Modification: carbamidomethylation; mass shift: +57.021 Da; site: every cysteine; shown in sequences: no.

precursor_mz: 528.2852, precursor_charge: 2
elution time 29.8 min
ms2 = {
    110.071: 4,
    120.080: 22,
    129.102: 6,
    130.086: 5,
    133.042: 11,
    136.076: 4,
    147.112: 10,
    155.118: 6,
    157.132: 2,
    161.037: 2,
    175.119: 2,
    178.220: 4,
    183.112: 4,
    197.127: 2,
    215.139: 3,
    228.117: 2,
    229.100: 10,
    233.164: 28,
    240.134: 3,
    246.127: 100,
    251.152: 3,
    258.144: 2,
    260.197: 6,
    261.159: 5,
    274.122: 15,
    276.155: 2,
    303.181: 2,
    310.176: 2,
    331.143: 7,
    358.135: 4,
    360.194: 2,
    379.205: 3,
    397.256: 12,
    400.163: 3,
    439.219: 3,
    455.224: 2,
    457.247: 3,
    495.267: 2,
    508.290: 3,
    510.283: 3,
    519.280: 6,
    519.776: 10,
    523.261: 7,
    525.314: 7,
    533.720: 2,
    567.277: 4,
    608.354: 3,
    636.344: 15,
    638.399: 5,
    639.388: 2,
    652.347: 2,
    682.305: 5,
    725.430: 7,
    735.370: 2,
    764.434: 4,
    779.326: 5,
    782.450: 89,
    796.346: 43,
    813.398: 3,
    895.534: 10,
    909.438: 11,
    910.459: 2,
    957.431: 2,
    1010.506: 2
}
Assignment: CLGSIQHLK
Assignment confidence: strong
Chemical formula: C45H78N14O13S | Calculated monoisotopic mass: 1054.5593 Da | Order not shown by the fragments: none
Peak identities: immonium H (110.071), y1-H2O (129.102), y1-NH3 (130.086), a1 (133.042), y1 (147.112), int. LGS-H2O (240.134), a2 (246.127), int. HL (251.152), int. LGS (258.144), y2 (260.197), b2 (274.122), b3 (331.143), int. IQH (379.205), y3 (397.256), b4-H2O (400.163), y4-NH3 (508.290), precursor-H2O²⁺ (519.280), precursor-NH3²⁺ (519.776), y4 (525.314), y5 (638.399), y6 (725.430), y7-H2O (764.434), y7 (782.450), y8 (895.534)

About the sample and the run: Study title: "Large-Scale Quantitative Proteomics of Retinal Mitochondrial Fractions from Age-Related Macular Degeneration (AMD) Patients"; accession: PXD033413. The sample was prepared from Homo sapiens. Sample conditions: material: retinal pigment epithelium, organelle-enriched fraction; clinical group: no AMD (Minnesota Grading System stage 1). Proteins were digested with trypsin. Which instrument? Orbitrap Fusion Lumos.